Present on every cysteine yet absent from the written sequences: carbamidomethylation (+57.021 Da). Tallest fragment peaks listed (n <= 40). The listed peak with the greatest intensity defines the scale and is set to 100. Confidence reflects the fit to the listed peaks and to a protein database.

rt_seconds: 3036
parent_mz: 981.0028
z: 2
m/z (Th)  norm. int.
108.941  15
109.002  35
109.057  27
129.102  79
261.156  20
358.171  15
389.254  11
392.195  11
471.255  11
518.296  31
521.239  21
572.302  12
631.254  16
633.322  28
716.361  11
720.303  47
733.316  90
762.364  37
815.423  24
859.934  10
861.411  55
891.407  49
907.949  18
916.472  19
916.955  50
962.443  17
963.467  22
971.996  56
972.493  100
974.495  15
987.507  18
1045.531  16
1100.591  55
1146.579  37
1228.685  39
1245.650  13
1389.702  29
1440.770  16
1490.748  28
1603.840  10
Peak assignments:
972.493	precursor-NH3(2+)
733.316	y(6)
129.102	y(1)-H2O
971.996	precursor-H2O(2+)
1100.591	b(11)
861.411	y(7)
916.955	y(17)(2+)
1228.685	b(12)
1146.579	y(10)
1389.702	y(13)
1490.748	y(14)
815.423	b(8)
521.239	y(4)
261.156	y(2)
916.472	b(9)
987.507	b(10)
907.949	b(17)(2+)
1045.531	y(9)
1440.770	b(14)
358.171	b(3)
974.495	y(8)
1245.650	y(11)
572.302	b(5)
471.255	b(4)
392.195	y(3)
716.361	b(7)
1603.840	y(15)
859.934	y(16)(2+)
Best match: KNDLTGSVTAIKPDEMNK
Probability correct: 0.99
Not ruled out: none found
Modifications: none
Chemical formula: C82H141N23O30S
Monoisotopic mass: 1959.9935 Da
Precursor error: -1.3 ppm
Intensity explained: 72%

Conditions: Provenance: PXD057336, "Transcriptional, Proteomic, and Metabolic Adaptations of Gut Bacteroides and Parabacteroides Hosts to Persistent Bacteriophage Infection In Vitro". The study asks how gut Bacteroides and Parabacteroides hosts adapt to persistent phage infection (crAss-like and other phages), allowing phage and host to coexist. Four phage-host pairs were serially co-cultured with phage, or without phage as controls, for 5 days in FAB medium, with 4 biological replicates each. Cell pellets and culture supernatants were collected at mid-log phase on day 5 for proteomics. The digesting enzyme was trypsin. Instrument used: Orbitrap Exploris 480. Fragmentation used: HCD.